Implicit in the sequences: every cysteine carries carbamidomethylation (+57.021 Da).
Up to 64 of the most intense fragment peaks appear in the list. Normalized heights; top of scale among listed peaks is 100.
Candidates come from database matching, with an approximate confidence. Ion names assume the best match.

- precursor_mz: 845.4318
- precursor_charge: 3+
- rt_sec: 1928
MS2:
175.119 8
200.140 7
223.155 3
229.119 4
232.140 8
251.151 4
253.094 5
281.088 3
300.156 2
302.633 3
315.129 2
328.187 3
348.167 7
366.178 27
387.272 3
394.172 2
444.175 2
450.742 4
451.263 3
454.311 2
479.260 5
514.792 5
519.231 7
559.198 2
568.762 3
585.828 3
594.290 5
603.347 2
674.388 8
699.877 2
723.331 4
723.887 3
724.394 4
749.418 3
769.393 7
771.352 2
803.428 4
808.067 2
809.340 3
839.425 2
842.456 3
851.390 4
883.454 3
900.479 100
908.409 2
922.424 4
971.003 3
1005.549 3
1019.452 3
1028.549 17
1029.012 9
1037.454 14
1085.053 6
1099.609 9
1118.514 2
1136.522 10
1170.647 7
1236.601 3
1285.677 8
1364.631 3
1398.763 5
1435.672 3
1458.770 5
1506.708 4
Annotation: 175.119 = y1 +R | 387.272 = y3 +VI | 603.347 = y5 +SE | 674.388 = y6 +A | 803.428 = y7 +E | 900.479 = y8 +P | 450.742 = y8(2+) | 514.792 = y9(2+) +K | 1099.609 = y10 +A | 1170.647 = y11 +A | 585.828 = y11(2+) | 1285.677 = y12 +D | 1398.763 = y13 +L | 699.877 = y13(2+) | 749.418 = y14(2+) +V | 842.456 = y16(2+) +AD | 971.003 = y18(2+) +EQ | 1085.053 = y20(2+) +LD | 769.393 = y21(3+) +H | 229.119 = b2 +ID | 366.178 = b3 +H | 479.260 = b4 +L | 594.290 = b5 +D | 723.331 = b6 +E | 851.390 = b7 +Q | 922.424 = b8 +A | 1037.454 = b9 +D | 519.231 = b9(2+) | 1136.522 = b10 +V | 568.762 = b10(2+) | 1364.631 = b12 +LD | 1435.672 = b13 +A | 1506.708 = b14 +A | 883.454 = y8-17 | 348.167 = b3-18 | 1019.452 = b9-18 | 1118.514 = b10-18 | 839.425 = p-18(3+) | 200.140 = internal AK | 223.155 = internal HL-28 | 251.151 = internal HL | 253.094 = internal DH | 300.156 = internal LDA | 315.129 = internal QAD | 328.187 = internal DVL | 444.175 = internal DEQA
Best match: IDHLDEQADVLDAAKPEASEVIR [99%]
Mods: none
Elemental formula: C108H176N30O40
Error: +3.0 ppm
Share of listed intensity explained: 81%
From protein: Spectrin beta chain (EmuJ_000849000, A0A068YF82)
Residues: 1004-1026
Taxon: Echinococcus multilocularis
Order not fixed by the main ion series: I1-D2, S19-E20, V21-I22

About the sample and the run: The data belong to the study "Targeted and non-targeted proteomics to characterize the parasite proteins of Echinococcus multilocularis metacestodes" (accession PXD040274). The sample under study is from Echinococcus multilocularis. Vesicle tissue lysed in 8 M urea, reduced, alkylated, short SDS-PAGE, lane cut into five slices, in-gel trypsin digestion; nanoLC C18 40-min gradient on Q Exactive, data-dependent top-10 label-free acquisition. Recorded for this sample: material: metacestode vesicle tissue; method: nanoLC C18, Q Exactive, data-dependent label-free. Digest: trypsin. Note that fragmentation was by HCD.